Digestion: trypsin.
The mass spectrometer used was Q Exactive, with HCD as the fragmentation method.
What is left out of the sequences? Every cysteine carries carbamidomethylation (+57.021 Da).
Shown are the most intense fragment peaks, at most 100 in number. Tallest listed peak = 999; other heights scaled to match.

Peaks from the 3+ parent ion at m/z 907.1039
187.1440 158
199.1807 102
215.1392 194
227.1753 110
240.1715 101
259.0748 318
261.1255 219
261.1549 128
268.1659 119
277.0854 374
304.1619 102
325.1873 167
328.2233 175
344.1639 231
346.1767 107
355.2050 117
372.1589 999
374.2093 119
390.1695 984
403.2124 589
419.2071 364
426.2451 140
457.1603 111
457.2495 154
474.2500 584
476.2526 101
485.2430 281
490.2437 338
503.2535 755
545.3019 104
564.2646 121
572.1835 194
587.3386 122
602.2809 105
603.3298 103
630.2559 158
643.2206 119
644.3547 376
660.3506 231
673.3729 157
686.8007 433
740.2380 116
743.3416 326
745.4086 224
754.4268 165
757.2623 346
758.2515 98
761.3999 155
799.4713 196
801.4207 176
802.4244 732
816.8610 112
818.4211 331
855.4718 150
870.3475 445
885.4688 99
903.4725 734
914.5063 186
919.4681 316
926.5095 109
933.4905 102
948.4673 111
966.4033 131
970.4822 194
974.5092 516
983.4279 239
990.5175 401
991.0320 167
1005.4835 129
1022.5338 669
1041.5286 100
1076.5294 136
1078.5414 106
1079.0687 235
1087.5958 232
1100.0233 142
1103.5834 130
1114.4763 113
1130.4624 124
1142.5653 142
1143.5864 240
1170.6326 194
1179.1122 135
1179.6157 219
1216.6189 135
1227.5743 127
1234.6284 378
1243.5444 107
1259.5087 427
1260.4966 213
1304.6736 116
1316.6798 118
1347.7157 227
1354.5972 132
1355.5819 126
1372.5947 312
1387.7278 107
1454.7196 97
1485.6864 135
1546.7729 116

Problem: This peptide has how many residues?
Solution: The peptide has 25 residues.

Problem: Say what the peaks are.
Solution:
* 403.2124 = y3
* 474.2500 = y4
* 587.3386 = y5
* 644.3547 = y6
* 745.4086 = y7
* 802.4244 = y8
* 903.4725 = y9
* 974.5092 = y10
* 1087.5958 = y11
* 1234.6284 = y12
* 1347.7157 = y13
* 277.0854 = b2
* 390.1695 = b3
* 503.2535 = b4
* 1259.5087 = b11
* 1372.5947 = b12
* 1485.6864 = b13
* 885.4688 = y9-H2O
* 1170.6326 = y12-CH4SO
* 1216.6189 = y12-H2O
* 1100.0233 = y21-H2O++
* 259.0748 = b2-H2O
* 372.1589 = b3-H2O
* 485.2430 = b4-H2O
* 199.1807 = internal LL-CO
* 227.1753 = internal LL
* 261.1255 = internal M[+15.9949]L
* 374.2093 = internal M[+15.9949]LL
* 457.1603 = internal PDDE
* 572.1835 = internal PDDED
* 643.2206 = internal PDDEDA

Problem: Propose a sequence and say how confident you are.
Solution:
* EM[+15.9949]LLPDDEDANIIM[+15.9949]LATGTGIAPMR (almost certain)

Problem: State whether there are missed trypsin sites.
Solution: The peptide contains none.

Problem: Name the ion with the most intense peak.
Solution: Ion b3-H2O is the peak at m/z 372.1589: the first 3 residues (EML), charge 1+ after loss of water.

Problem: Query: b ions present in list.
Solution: b2, b3, b4, b11, b12 and b13.

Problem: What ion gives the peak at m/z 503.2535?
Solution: m/z: 503.2535 | Ion: b4 | Description: the first 4 residues (EMLL), charge 1+